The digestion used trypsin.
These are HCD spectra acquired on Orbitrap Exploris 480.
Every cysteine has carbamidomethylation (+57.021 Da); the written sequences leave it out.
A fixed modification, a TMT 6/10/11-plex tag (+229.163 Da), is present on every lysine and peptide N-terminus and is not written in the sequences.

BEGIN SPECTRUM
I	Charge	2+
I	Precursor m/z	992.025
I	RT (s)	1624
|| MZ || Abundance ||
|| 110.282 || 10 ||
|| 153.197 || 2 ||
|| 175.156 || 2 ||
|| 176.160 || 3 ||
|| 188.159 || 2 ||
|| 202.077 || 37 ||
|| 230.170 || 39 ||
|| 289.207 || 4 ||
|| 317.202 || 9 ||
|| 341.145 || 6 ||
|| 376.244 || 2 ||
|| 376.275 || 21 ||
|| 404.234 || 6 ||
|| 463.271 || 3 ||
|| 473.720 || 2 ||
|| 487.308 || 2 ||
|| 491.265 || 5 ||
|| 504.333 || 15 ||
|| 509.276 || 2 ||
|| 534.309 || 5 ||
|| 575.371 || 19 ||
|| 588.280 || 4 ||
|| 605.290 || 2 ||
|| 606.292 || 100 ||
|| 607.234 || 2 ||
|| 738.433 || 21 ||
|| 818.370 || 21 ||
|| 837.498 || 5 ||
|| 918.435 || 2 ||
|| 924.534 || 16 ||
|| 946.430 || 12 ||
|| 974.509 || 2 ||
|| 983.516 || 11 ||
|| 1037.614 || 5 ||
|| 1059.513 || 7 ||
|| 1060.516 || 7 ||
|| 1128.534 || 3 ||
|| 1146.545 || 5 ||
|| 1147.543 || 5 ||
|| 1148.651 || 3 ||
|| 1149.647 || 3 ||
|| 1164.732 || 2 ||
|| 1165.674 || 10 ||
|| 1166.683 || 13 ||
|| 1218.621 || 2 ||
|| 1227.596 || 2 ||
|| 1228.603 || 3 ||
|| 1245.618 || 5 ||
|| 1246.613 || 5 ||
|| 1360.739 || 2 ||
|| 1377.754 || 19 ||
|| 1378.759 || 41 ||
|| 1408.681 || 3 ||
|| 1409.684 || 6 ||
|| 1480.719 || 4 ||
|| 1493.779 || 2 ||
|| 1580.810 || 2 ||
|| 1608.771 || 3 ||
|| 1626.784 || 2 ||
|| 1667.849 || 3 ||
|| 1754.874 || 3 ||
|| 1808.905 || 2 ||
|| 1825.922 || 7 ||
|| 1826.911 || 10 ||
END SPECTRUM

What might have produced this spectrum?
#1 SSSDPDQISVYAQK [near certain, 99%]

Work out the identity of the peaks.
376.275 y1; 504.333 y2; 575.371 y3; 738.433 y4; 837.498 y5; 924.534 y6; 1037.614 y7; 1165.674 y8; 1377.754 y10; 317.202 b1; 404.234 b2; 491.265 b3; 606.292 b4; 818.370 b6; 946.430 b7; 1059.513 b8; 1146.545 b9; 1245.618 b10; 1408.681 b11; 487.308 y2-NH3; 1148.651 y8-NH3; 1360.739 y10-NH3; 588.280 b4-H2O; 1128.534 b9-H2O; 1227.596 b10-H2O; 289.207 a1; 463.271 a3; 918.435 a7; 983.516 precursor-NH3^2; 341.145 PDQ internal; 230.170 whole tag; 1060.516 b8 13C; 1147.543 b9 13C; 1149.647 y8-NH3 13C; 1166.683 y8 13C; 1228.603 b10-H2O 13C; 1246.613 b10 13C

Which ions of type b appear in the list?
b1, b2, b3, b4, b6, b7, b8, b9, b10 and b11.

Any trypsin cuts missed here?
No.